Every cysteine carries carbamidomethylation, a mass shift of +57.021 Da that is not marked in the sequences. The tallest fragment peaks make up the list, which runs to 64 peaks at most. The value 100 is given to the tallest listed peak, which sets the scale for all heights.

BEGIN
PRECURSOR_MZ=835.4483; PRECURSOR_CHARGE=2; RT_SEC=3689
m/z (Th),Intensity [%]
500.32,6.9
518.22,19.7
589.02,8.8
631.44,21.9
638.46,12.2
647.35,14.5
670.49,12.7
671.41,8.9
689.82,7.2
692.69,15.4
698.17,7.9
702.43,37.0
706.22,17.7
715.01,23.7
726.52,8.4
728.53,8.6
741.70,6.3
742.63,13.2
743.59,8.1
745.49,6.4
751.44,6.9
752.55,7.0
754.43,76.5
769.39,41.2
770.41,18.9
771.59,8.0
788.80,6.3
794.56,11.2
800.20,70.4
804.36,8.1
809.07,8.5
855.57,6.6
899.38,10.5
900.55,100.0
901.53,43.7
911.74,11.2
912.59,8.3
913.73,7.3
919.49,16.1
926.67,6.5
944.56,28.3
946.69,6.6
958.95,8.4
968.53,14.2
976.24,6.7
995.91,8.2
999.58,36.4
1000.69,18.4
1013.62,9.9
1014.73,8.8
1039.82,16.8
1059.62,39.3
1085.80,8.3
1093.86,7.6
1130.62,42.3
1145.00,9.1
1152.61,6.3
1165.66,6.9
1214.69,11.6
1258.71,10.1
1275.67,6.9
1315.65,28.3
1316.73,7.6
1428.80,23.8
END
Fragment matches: y10 = 1130.62; y9 = 1059.62; y6 = 702.43; y12 = 1315.65; y8 = 944.56; y13 = 1428.80; y13++ = 715.01; y5 = 631.44; y4 = 518.22; b9 = 968.53; y11 = 1258.71; b7 = 726.52; y12 M+1 = 1316.73; y4-H2O = 500.32; y8-H2O = 926.67; b11 = 1152.61
ID: LQLGQADIEALQNTR
Estimated probability: 99%
Lower-ranked matches: none found
Modified residues: none
Molecular formula: C70H120N22O25
Theoretical neutral mass: 1668.8795 Da
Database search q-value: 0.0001
From protein: Leucine-rich repeat and death domain-containing protein 1 (CYP51A1, A0A8V0XNM8)
Protein's organism: Gallus gallus
Precursor neutral mass: 1668.882 Da

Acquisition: Taxon: Gallus gallus. Experimental condition: material: spermatozoa. The proteins underwent trypsin digestion. Mass spectrometer: LTQ Orbitrap Velos. Fragment masses are of low resolution, good to about 0.5 m/z.